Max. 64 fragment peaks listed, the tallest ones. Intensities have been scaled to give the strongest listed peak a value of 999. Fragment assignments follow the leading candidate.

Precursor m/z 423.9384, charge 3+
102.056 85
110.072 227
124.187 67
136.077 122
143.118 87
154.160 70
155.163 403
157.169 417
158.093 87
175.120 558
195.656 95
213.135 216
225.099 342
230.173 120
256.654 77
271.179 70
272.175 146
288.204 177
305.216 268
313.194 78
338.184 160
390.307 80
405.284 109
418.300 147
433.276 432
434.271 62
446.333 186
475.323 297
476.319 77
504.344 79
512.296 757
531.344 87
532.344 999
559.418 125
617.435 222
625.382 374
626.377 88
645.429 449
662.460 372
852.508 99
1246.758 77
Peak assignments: Imm-H 110.072, y1-NH3 158.093, y1 175.120, y3++ 213.135, int SH 225.099, y4++ 256.654, y2-NH3 271.179, y2 288.204, whole tag 305.216, y5++ 313.194, int LSH 338.184, a1 390.307, b1 418.300, b2 475.323, a3 504.344, y4 512.296, b3 532.344, a4 617.435, y5 625.382, b4 645.429, y8 852.508
Putative IDs:
1. [+304.2071]-LGGLLSHLR (prob. 0.99)
Molecular formula: C51[13C]7H101N15[15N]2O14
Calculated monoisotopic mass: 1268.7889 Da
Precursor error: +3.5 ppm
Intensity explained: 64%
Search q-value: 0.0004
Source protein: E3 ubiquitin-protein ligase RNF123 (Rnf123, Q5XPI3)
Residues: 605-613
Organism: Mus musculus
Precursor neutral mass: 1268.793 Da

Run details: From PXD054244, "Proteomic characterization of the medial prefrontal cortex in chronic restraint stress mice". Sample origin: Mus musculus. Recorded for this sample: material: medial prefrontal cortex. Digestion: trypsin. Instrument of acquisition: Orbitrap Fusion Lumos.